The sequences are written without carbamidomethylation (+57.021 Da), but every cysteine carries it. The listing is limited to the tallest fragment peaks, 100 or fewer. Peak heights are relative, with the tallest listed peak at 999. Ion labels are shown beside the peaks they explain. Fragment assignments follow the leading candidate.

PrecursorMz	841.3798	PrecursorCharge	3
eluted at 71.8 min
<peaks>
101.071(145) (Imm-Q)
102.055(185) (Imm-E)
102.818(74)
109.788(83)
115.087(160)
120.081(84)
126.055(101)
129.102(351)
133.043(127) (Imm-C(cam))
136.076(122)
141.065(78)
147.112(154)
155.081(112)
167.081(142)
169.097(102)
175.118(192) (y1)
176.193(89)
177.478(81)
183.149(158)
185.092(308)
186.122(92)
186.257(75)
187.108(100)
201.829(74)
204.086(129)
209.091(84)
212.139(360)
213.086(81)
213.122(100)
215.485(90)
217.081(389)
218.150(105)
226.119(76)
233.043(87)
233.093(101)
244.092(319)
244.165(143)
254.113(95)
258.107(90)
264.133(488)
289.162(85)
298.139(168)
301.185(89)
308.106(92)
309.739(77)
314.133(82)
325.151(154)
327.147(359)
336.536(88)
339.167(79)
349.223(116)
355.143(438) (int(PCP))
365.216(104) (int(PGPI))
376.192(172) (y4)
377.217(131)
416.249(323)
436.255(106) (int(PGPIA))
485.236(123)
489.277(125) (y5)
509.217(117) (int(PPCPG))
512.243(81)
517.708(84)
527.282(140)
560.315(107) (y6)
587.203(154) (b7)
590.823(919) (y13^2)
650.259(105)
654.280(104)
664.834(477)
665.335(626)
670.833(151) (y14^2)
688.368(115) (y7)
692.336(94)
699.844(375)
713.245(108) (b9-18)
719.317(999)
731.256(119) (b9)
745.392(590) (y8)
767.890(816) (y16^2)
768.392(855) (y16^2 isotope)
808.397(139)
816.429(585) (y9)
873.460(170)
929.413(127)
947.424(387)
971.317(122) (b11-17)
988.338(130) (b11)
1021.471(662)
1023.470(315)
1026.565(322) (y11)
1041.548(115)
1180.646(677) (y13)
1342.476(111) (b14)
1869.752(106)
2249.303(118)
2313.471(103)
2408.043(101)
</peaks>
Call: DGGGGNEGSPCPPCPGPIAGQALGGSR
Posterior probability: 99%
PTMs: only the fixed ones; Share of listed intensity explained: 37%; Cleavages seen: 13 of 26; From protein: Iroquois-class homeodomain protein IRX-5 (IRX5, P78411); Position in protein: 349-375; Precursor neutral mass: 2521.118 Da

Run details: Source organism: Homo sapiens. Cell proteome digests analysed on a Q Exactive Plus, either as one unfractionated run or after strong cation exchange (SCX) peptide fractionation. Experimental condition: method: strong cation exchange fractionation; extract: strong cation exchange peptide fraction; fraction: SCX fraction 2. Cleaved with trypsin. The data were collected using HCD fragmentation.